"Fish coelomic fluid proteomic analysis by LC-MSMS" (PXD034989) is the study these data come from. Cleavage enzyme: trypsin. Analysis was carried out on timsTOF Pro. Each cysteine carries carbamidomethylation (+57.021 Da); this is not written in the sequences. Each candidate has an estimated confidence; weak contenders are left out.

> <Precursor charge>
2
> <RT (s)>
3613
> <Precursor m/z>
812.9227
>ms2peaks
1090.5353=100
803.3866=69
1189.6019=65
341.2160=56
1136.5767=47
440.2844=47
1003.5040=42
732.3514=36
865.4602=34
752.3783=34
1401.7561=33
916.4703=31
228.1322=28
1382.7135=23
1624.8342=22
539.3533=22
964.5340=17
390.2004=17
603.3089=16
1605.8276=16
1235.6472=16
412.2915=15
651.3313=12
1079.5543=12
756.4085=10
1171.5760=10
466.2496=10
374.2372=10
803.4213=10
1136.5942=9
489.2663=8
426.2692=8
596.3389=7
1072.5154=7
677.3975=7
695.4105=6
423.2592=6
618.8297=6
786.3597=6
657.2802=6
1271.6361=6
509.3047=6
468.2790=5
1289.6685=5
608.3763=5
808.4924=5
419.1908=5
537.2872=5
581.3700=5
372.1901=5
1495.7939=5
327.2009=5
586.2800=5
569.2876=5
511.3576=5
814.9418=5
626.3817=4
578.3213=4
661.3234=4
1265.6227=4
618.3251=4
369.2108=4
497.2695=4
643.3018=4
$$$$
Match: ELFVGDVITNAGPHR, probability 99%
Precursor error: -3.7 ppm; Matched intensity: 28%; Bond coverage: 11 of 14; Observed mass: 1623.831 Da
Annotated peaks: 372.1901 = b3-H2O+; 390.2004 = b3+; 419.1908 = internal FVGD; 466.2496 = y4+; 489.2663 = b4+; 537.2872 = y5+; 618.3251 = y12++; 618.8297 = y12++ 13C; 643.3018 = b6-H2O+; 651.3313 = y6+; 661.3234 = b6+; 752.3783 = y7+; 865.4602 = y8+; 964.5340 = y9+; 1079.5543 = y10+; 1136.5767 = y11+; 1235.6472 = y12+; 1382.7135 = y13+; 1495.7939 = y14+; 1624.8342 = parent+